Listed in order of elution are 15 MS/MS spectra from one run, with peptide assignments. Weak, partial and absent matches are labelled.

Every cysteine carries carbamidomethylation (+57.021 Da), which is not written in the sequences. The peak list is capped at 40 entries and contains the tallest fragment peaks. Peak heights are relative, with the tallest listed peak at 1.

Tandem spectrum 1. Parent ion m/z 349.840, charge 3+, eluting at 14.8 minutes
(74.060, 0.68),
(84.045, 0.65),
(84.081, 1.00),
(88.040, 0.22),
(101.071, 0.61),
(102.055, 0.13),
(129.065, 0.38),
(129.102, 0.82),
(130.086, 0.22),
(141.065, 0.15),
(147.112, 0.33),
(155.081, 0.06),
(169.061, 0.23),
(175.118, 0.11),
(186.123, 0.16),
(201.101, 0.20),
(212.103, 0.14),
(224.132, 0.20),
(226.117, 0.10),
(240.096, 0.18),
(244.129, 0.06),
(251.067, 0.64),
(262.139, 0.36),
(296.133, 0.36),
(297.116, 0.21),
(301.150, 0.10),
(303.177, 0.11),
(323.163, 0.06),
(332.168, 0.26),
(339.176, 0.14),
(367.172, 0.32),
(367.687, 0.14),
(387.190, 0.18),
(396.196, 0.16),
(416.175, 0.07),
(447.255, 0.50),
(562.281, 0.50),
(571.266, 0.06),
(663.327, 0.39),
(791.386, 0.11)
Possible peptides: {"QGAGATN(+0.98)GKDK": "99%"}
PTMs: deamidation on N7 | Intensity explained: 84% | Neutral mass: 1046.498 Da
Annotation:
74.060	y1^2+
84.045	Q-NH3 immonium
84.081	K-NH3 immonium
88.040	D immonium
101.071	a1
129.065	internal GA
129.102	y1-H2O
130.086	y1-NH3
147.112	y1
169.061	b2-NH3
186.123	internal GK
224.132	y4^2+
240.096	b3-NH3
244.129	y2-H2O
262.139	y2
296.133	b4-H2O
297.116	b4-NH3
301.150	internal N(+0.98)GK
323.163	y6-H2O^2+
332.168	y6^2+
367.172	b5-H2O
367.687	y7^2+
387.190	y8-H2O^2+
396.196	y8^2+
416.175	internal N(+0.98)GKD
447.255	y4
562.281	y5
663.327	y6
791.386	y8

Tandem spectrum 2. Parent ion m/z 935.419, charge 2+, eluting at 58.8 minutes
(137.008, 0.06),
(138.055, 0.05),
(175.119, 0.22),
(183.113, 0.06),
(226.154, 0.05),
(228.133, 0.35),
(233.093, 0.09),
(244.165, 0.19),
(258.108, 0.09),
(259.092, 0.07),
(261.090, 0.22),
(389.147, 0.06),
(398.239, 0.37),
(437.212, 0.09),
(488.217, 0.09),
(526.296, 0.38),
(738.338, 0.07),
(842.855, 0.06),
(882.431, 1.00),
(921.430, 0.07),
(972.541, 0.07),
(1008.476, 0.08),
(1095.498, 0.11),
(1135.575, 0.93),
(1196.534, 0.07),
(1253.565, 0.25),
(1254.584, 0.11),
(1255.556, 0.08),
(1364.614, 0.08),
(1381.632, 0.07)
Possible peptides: {"GAVMEQGTSSSMTAEASPK as its M+1 isotope": "90%"}
PTMs: none | Intensity explained: 27% | Organism: Macaca mulatta | Neutral mass: 1868.823 Da (M+1 peak)
Annotation:
226.154	y2-H2O
228.133	b3
244.165	y2
389.147	internal MEQ
488.217	b5
921.430	y9
1008.476	y10
1095.498	y11
1196.534	y12
1253.565	y13
1364.614	y14-NH3
1381.632	y14

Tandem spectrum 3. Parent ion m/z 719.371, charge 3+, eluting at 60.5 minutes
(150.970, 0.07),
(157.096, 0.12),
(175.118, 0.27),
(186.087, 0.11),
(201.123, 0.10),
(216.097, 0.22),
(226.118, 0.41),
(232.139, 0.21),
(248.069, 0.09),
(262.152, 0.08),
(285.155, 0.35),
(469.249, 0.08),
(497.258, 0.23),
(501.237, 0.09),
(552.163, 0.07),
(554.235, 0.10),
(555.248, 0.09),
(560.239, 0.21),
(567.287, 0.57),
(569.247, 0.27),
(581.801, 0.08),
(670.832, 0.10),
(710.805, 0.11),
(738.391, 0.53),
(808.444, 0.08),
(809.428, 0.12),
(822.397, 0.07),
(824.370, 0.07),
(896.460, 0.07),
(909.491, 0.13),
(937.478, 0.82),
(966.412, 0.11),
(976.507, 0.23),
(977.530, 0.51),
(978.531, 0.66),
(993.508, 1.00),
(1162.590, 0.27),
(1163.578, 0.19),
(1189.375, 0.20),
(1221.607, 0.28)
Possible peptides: {"GQQQRPLEPQPSAPGHSVNK as its M+1 isotope": "90%"}
PTMs: none | Intensity explained: 50% | Neutral mass: 2155.091 Da (M+1 peak)
Annotation:
186.087	b2
226.118	internal PQ
469.249	b8^2+
497.258	y10^2+
567.287	y5-NH3
581.801	b10^2+
738.391	y7
808.444	b7
809.428	y8
896.460	y9
909.491	a8
937.478	b8
976.507	y18-H2O^2+
993.508	y10
1162.590	b10

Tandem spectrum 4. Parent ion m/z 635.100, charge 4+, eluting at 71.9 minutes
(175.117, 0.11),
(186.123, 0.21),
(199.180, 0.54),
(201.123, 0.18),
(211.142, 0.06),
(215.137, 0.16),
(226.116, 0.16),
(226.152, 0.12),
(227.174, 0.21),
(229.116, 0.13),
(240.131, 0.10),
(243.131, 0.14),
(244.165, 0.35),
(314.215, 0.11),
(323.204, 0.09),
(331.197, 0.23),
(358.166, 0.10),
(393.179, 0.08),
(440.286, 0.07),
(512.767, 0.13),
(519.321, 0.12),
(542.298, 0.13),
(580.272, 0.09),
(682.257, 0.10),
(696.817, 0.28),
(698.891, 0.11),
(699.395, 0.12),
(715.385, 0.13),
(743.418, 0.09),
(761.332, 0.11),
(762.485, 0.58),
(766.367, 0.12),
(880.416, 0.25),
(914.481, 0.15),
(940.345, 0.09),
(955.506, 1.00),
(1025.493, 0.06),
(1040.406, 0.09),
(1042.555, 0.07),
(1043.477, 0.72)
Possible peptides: {"EQEKPEGITKPPSQPQPPKPVPK as its M+1 isotope": "60%"}
Neutral mass: 2536.371 Da (M+1 peak)
Annotation:
244.165	y2
440.286	y4
698.891	y13^2+
699.395	y13^2+ 13C
762.485	y7

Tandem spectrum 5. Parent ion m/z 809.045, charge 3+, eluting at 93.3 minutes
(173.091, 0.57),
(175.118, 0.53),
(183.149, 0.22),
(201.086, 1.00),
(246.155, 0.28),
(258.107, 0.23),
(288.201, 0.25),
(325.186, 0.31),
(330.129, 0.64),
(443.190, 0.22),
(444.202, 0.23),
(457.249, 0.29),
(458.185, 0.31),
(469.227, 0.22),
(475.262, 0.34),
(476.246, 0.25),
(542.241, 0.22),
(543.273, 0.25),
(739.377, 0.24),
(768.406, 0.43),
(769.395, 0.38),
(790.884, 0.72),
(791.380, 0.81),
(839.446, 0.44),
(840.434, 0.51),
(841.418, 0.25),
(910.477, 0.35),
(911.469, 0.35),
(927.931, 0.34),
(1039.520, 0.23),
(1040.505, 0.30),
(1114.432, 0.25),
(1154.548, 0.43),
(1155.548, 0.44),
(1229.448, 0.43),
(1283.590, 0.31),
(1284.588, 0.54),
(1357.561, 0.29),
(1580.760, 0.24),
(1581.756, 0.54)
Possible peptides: {"AEEAGIGDTPSLEDEAAGHVTQ(+0.98)AR": "75%", "AEEAGIGDTPSLEDEAAGHVTQAR as its M+1 isotope": "15%"}
The 1 Da shift has two readings: isotope or deamidation.
Organism: Macaca mulatta | Neutral mass: 2424.113 Da
Annotation (best match):
173.091	a2
175.118	y1
201.086	b2
246.155	y2
258.107	internal EAG
330.129	b3
458.185	b5
476.246	y4
769.395	y7
791.380	y15^2+
840.434	y8
911.469	y9
927.931	y18^2+
1040.505	y10
1155.548	y11
1284.588	y12
1581.756	y15

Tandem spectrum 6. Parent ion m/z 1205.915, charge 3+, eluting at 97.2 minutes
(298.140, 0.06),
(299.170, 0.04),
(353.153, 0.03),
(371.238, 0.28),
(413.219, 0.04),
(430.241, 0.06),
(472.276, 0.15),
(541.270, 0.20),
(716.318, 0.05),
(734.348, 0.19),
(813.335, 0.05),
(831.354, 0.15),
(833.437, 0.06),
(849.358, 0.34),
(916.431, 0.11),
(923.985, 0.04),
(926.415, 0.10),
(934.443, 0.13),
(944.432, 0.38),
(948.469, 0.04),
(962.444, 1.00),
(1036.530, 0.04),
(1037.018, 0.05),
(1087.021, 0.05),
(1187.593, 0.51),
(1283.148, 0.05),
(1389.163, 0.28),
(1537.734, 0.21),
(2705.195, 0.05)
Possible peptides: {"VAQNQPAEPDASAYTPESPQEELPSRPAPADVPR as its M+1 isotope": "60%"}
Neutral mass: 3614.723 Da (M+1 peak)
Annotation:
298.140	internal PAE
299.170	b3
371.238	y3
413.219	b4
541.270	b5
1036.530	y19^2+
1389.163	y26^2+
1537.734	y29^2+

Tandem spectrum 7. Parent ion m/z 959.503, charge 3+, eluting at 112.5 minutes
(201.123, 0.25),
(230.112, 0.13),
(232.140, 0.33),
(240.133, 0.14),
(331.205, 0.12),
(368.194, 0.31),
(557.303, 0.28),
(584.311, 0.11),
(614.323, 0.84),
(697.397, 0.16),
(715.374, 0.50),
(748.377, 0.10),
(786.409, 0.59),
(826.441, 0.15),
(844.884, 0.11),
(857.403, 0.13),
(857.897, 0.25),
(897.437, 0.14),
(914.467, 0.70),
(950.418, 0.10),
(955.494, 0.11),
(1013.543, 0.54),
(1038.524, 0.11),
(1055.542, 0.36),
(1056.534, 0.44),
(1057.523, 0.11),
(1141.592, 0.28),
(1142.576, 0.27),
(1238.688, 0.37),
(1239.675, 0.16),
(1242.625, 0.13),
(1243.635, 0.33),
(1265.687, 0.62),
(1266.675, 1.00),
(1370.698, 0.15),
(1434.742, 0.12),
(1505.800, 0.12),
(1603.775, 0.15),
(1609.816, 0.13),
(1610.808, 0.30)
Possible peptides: {"RAEGLGLEQ(+0.98)TPLPAAQTQVQATGPEVGR as its M+1 isotope": "90%"}
PTMs: deamidation on Q9 | Intensity explained: 74% | Organism: Macaca mulatta | Neutral mass: 2875.487 Da (M+1 peak)
Annotation:
230.112	internal QT
232.140	y2
240.133	internal PAA
331.205	y3
368.194	internal PAAQ
557.303	y5
584.311	b6
614.323	y6
697.397	b7
715.374	y7
748.377	y15-NH3^2+
786.409	y8
826.441	b8
897.437	y9-NH3
914.467	y9
955.494	b9
1013.543	y10
1038.524	b10-H2O
1056.534	b10
1141.592	y11
1242.625	y12
1243.635	y12 13C
1266.675	b12
1370.698	y13
1434.742	b14
1505.800	b15
1609.816	y16
1610.808	y16 13C

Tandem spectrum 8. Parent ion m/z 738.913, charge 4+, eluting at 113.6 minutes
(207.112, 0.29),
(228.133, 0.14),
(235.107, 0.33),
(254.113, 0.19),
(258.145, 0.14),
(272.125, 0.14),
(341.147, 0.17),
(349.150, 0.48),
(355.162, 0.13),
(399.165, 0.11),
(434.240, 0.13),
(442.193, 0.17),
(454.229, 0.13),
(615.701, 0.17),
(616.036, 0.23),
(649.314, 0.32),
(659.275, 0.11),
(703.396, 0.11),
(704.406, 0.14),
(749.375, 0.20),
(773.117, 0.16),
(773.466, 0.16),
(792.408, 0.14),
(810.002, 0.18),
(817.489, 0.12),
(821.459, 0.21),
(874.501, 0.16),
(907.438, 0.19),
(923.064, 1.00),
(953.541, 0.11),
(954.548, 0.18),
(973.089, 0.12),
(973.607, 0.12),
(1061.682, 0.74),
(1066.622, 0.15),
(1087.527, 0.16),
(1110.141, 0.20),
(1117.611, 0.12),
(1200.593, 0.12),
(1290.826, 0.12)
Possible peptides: {"YANLSSPSSTVPESQLTKPGVIRPVPVK as its M+1 isotope": "90%"}
PTMs: none | Intensity explained: 42% | Organism: Macaca mulatta | Neutral mass: 2951.623 Da (M+1 peak)
Annotation:
207.112	a2
228.133	internal NL
235.107	b2
254.113	internal SSP-H2O
272.125	internal SSP
349.150	b3
442.193	internal PESQ
615.701	y17^3+
616.036	y17^3+ 13C
810.002	y15^2+
1061.682	y10
1066.622	y20^2+
1110.141	y21^2+
1290.826	y12

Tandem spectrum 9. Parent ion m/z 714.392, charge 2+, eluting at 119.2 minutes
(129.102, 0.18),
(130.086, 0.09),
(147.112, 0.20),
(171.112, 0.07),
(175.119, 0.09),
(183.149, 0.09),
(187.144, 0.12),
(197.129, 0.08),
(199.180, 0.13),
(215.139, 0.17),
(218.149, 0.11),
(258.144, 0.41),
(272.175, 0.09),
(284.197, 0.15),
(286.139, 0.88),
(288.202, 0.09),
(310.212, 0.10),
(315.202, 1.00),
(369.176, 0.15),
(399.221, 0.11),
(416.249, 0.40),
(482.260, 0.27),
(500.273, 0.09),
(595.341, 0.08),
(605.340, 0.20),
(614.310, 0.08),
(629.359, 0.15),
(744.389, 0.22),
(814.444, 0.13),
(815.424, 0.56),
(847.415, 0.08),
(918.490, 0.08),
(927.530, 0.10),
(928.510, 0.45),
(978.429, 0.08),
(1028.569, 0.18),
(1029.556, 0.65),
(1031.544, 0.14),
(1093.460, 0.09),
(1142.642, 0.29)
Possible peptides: {"DGILTLAN(+0.98)NVTPAK": "95%"}
PTMs: deamidation on N8 | Intensity explained: 78% | Neutral mass: 1426.769 Da
Annotation:
129.102	y1-H2O
130.086	y1-NH3
147.112	y1
171.112	internal GI
187.144	internal LT-CO
197.129	internal LT-H2O
215.139	internal LT
218.149	y2
258.144	a3
284.197	internal GIL
286.139	b3
315.202	y3
399.221	b4
416.249	y4
482.260	b5-H2O
500.273	b5
595.341	b6-H2O
629.359	y6
744.389	y7
815.424	y8
928.510	y9
1029.556	y10
1142.642	y11

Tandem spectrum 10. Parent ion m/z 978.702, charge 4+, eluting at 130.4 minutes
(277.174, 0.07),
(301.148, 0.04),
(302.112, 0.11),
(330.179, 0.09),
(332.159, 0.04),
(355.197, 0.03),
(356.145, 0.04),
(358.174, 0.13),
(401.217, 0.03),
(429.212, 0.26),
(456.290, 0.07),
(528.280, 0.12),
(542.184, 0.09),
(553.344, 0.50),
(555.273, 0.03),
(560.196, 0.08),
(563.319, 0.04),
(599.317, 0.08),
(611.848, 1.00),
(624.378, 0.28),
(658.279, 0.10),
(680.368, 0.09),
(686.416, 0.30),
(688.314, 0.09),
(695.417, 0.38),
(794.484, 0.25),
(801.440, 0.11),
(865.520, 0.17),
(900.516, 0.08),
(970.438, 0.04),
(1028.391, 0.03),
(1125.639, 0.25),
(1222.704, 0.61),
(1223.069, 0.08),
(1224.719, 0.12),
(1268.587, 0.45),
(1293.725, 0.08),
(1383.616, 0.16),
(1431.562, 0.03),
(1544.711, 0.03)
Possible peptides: {"EEWDPEEEEGGYHGDEGATGTITQAPPYAVAAPPLAR as its M+1 isotope": "90%"}
PTMs: none | Intensity explained: 62% | Organism: Macaca mulatta | Neutral mass: 3910.779 Da (M+1 peak)
Annotation:
277.174	y5^2+
301.148	internal TQA
302.112	internal WD
332.159	internal PYA
356.145	internal PEE
358.174	internal PPY
429.212	internal APPY
456.290	y4
528.280	internal PPYAV
542.184	b4-H2O
553.344	y5
560.196	b4
563.319	y11^2+
599.317	internal PPYAVA
611.848	y12^2+
624.378	y6
695.417	y7
794.484	y8
865.520	y9
1125.639	y11
1293.725	y13

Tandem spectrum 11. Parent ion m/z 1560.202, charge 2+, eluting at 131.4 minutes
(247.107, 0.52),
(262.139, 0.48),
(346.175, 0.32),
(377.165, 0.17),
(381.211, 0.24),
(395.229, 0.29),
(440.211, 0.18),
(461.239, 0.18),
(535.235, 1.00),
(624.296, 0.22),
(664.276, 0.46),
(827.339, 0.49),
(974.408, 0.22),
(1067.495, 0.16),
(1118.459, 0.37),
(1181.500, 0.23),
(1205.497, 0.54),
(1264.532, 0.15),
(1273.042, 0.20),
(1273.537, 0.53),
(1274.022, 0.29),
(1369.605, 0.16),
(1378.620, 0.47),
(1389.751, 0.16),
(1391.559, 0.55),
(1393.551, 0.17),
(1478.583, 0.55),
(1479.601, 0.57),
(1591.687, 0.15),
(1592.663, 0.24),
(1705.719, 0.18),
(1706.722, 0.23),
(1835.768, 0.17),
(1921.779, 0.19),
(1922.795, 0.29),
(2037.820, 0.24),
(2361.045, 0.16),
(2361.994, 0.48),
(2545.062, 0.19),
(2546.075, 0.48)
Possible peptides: {"YTVPLPSPVQDSEN(+0.98)LSGESGSFYEGTDDK": "50%", "YTVPLPSPVQ(+0.98)DSENLSGESGSFYEGTDDK": "30%"}
Too few site-determining ions to place the modification firmly.
Neutral mass: 3118.389 Da
Annotation (best match):
247.107	b2-H2O
262.139	y2
346.175	b3-H2O
377.165	y3
381.211	internal PSPV
395.229	internal PLPS
440.211	internal PVQD
461.239	b4
535.235	y5
624.296	internal PSPVQD
664.276	y6
827.339	y7
974.408	y8
1118.459	y10
1181.500	y22^2+
1205.497	y11
1264.532	y24-H2O^2+
1273.537	y24^2+
1369.605	y26-H2O^2+
1378.620	y26^2+
1391.559	y13
1478.583	y14
1591.687	y15
1706.722	y16
1835.768	y17
1922.795	y18
2037.820	y19
2361.994	y22
2546.075	y24

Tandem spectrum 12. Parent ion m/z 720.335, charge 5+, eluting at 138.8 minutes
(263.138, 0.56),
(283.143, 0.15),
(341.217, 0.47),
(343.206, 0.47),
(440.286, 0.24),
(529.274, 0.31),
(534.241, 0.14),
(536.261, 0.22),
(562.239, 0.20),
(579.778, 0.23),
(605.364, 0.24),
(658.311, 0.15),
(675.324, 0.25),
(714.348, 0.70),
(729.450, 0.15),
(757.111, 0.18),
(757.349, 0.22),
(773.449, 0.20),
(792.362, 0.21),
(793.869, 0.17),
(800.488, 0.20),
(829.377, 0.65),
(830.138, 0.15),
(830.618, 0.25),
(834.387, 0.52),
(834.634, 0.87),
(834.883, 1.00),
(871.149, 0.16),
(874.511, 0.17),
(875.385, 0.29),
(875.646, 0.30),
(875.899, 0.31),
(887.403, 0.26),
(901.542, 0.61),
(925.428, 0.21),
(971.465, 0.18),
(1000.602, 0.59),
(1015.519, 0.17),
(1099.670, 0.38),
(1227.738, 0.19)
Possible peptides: {"VYYFNHITNASQWERPSGNSSSGGKN(+0.98)GQGEPAR as its M+1 isotope": "85%"}
PTMs: deamidation on N26 | Intensity explained: 29% | Neutral mass: 3596.639 Da (M+1 peak)
Annotation:
263.138	b2
343.206	y3
529.274	y5
536.261	y11^2+
562.239	internal YFNH
579.778	y12^2+
658.311	y20^3+
714.348	y7
829.377	y8
887.403	y26^3+

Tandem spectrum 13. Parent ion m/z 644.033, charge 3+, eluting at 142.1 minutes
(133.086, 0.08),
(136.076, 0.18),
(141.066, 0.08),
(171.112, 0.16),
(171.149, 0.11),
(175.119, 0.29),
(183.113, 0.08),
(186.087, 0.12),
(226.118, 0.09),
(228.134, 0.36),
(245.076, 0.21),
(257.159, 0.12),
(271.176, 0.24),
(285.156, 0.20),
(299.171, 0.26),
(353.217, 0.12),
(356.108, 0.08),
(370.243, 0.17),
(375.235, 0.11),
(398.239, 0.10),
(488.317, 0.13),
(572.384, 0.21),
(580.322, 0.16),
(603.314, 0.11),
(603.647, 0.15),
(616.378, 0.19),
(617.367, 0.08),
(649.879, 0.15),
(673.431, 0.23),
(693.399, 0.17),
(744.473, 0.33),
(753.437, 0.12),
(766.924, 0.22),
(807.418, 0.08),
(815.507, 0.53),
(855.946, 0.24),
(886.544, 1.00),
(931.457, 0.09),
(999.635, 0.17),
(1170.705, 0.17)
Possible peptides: {"LGGAVFSGAGNIAAATGLVKR": "99%"}
PTMs: none | Intensity explained: 67% | Neutral mass: 1929.077 Da
Annotation:
171.112	b2
175.119	y1
186.087	internal GGA
228.134	b3
271.176	a4
285.156	internal GNI
299.171	b4
370.243	a5
398.239	b5
572.384	y5
649.879	y14^2+
673.431	y6
693.399	y15^2+
744.473	y7
766.924	y16^2+
815.507	y8
886.544	y9
931.457	b11
999.635	y10
1170.705	y12

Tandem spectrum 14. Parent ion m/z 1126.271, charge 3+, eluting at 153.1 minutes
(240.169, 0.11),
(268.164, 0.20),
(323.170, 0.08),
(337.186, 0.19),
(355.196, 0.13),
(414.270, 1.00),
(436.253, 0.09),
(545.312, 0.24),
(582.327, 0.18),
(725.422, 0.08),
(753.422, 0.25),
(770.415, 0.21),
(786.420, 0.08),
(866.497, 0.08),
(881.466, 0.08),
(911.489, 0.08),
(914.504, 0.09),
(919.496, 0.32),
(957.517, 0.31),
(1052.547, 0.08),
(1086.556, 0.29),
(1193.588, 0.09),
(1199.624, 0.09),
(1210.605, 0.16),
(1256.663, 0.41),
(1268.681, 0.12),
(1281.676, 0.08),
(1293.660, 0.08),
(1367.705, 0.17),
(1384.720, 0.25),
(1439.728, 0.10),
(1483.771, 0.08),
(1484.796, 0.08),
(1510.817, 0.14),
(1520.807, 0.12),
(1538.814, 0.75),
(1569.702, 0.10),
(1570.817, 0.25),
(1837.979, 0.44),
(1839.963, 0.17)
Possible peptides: {"GSLGATGEIKGPTVGGGVPGISVQGLEGNLQMPGIK as its M+1 isotope": "90%"}
PTMs: none | Intensity explained: 72% | Organism: Macaca mulatta | Neutral mass: 3375.791 Da (M+1 peak)
Annotation:
268.164	internal PGI
337.186	y6^2+
355.196	internal GPTV
414.270	y4
545.312	y5
582.327	internal PGISVQ
919.496	y18^2+
957.517	y9
1086.556	y10
1256.663	y12
1268.681	b14
1367.705	y13-NH3
1384.720	y13
1439.728	b17
1483.771	y14
1510.817	a18
1520.807	b18-H2O
1538.814	b18
1570.817	y15
1837.979	y18

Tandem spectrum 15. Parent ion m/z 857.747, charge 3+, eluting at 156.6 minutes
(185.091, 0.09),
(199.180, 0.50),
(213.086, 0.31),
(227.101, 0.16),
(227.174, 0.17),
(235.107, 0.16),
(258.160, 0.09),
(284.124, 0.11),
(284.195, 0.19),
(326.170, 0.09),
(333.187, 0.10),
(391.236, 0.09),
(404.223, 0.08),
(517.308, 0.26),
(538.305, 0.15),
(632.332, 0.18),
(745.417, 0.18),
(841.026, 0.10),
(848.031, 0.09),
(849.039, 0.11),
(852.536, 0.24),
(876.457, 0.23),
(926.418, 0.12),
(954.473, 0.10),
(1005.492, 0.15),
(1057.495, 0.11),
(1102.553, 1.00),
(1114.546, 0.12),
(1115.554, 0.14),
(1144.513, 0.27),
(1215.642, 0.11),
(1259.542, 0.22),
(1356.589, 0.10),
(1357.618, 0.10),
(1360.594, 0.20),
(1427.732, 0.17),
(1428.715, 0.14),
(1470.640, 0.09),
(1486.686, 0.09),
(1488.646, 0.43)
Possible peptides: {"DFYKN(+0.98)GTVM(+15.99)APDLPEMLDLAGTR": "85%"}
PTMs: deamidation on N5 and oxidation on M9 | Intensity explained: 54% | Neutral mass: 2570.219 Da
Annotation:
185.091	internal PD-CO
213.086	internal PD
227.101	internal PE
235.107	a2
258.160	y2-H2O
284.124	internal APD
326.170	internal PDL
333.187	y3
404.223	y4
517.308	y5
632.332	y6
745.417	y7
876.457	y8
926.418	b8
1005.492	y9
1102.553	y10
1144.513	b10
1215.642	y11
1356.589	b12
1427.732	y13

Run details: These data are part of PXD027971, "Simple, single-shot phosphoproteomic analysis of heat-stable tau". The study's record names Macaca mulatta and Rattus norvegicus. Recorded for this sample: material: dorsolateral prefrontal cortex; time: 25.3 years of age; age group: aged; extract: heat-stable fraction, total lysate (unenriched). Digest: trypsin. For these measurements the instrument was Q Exactive.